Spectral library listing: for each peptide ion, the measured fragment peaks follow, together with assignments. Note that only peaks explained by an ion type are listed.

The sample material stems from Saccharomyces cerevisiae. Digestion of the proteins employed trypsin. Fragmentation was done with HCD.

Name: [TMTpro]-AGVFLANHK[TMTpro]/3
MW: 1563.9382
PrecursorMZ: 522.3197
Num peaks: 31
110.071 23 H immonium
120.081 50 F immonium
252.109 4 internal NH
294.693 35 y(2)++
305.214 15 intact tag
343.201 7 y(3)-NH3++
351.715 11 y(3)++
376.252 10 b(1)
378.720 5 y(4)-NH3++
387.233 7 y(4)++
433.273 15 b(2)
443.775 3 y(5)++
451.320 64 y(1)
504.347 11 a(3)
516.645 17 precursor-NH3+++
532.342 66 b(3)
588.380 30 y(2)
651.416 9 a(4)
679.410 100 b(4)
685.394 7 y(3)-NH3
702.421 21 y(3)
756.433 7 y(4)-NH3
764.499 4 a(5)
773.459 16 y(4)
792.494 31 b(5)
863.531 20 b(6)
886.543 7 y(5)
949.580 4 a(7)
977.574 20 b(7)
1016.583 4 y(6)-NH3
1033.609 4 y(6)
Est. probability: 0.99

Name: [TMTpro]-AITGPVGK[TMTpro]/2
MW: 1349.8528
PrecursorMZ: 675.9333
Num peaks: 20
305.214 32 intact tag
348.257 21 a(1)
376.252 100 b(1)
451.321 50 y(1)
461.341 14 a(2)
489.336 66 b(2)
508.342 70 y(2)
572.373 4 b(3)-H2O
590.384 47 b(3)
607.410 6 y(3)
647.405 42 b(4)
666.930 8 precursor-H2O++
704.463 57 y(4)
744.458 6 b(5)
761.484 82 y(5)
815.531 17 a(6)
843.526 37 b(6)
862.532 86 y(6)
900.547 14 b(7)
975.616 38 y(7)
Est. probability: 0.99

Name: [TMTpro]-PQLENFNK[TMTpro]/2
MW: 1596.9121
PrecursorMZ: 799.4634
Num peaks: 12
305.213 70 intact tag
451.320 100 y(1)
530.325 98 b(2)
565.365 45 y(2)
643.410 61 b(3)
712.430 92 y(3)
772.454 86 b(4)
826.472 60 y(4)
955.515 77 y(5)
1033.562 61 b(6)
1068.597 65 y(6)
1147.607 42 b(7)
Est. probability: 0.99